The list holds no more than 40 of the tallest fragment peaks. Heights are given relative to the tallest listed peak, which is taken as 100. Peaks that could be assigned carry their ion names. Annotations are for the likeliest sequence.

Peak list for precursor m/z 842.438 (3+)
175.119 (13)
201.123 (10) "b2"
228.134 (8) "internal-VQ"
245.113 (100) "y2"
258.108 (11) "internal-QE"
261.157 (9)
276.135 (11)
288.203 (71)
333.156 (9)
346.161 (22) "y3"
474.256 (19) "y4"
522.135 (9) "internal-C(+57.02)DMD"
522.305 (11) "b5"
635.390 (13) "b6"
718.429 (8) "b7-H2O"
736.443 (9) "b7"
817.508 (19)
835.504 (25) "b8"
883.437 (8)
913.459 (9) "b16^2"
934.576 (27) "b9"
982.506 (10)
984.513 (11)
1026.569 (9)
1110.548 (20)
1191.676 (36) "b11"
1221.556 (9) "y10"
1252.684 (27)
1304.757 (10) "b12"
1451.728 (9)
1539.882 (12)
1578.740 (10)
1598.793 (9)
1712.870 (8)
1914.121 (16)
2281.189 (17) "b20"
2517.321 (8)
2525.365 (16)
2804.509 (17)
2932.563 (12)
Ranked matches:
1) VTLAHLTVVQELC(+57.02)DMDLLKTPE, probability 99%
Elemental formula: C110H185N27O36S2 | From protein: Vitellogenin (NEMVEDRAFT_v1g205229, A7S177) | Position in protein: 487-508 | Species: Nematostella vectensis | Neutral mass: 2524.292 Da | Cleavage: one end was not made by the enzyme

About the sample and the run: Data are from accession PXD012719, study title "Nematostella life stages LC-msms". Sampled organism(s): Nematostella vectensis. Digestion enzyme: trypsin. Instrument for these spectra: Q Exactive. Where isotope peaks gave a fragment's charge, it was converted to its singly charged m/z.